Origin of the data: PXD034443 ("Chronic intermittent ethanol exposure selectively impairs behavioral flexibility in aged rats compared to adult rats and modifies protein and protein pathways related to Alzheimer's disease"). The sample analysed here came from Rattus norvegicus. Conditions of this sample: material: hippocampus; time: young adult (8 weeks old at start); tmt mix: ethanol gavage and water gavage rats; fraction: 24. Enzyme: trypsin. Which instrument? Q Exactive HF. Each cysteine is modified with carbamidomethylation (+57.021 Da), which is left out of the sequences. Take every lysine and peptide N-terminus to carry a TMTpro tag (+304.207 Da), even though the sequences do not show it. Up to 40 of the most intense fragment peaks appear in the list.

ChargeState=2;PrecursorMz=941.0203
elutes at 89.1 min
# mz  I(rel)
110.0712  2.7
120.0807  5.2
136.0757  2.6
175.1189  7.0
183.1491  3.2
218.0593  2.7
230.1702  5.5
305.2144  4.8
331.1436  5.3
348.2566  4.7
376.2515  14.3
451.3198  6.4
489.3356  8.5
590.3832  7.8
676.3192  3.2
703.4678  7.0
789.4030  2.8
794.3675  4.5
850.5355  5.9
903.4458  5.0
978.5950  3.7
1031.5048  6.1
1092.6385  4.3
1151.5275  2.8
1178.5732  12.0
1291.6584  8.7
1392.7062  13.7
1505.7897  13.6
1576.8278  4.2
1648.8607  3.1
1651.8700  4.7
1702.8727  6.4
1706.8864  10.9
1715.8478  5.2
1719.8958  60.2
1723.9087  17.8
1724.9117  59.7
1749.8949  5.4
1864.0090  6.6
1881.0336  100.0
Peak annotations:
175.1189: y1 +R
676.3192: y5
789.4030: y6 +I
903.4458: y7 +N
1031.5048: y8 +Q
1178.5732: y9 +F
1291.6584: y10 +L
1392.7062: y11 +T
1505.7897: y12 +L
376.2515: b1 +A
489.3356: b2 +L
590.3832: b3 +T
703.4678: b4 +L
850.5355: b5 +F
978.5950: b6 +Q
1092.6385: b7 +N
348.2566: a1
1881.0336: parent
120.0807: immonium F
305.2144: cleaved tag
Possible identities:
1. ALTLFQNINNCLR	very strong, 99%
Modifications: only the fixed ones
Elemental formula: C76[13C]7H138N22[15N]2O23S
Monoisotopic mass: 1880.0263 Da
Intensity explained: 52%
Bond coverage: 9 of 12
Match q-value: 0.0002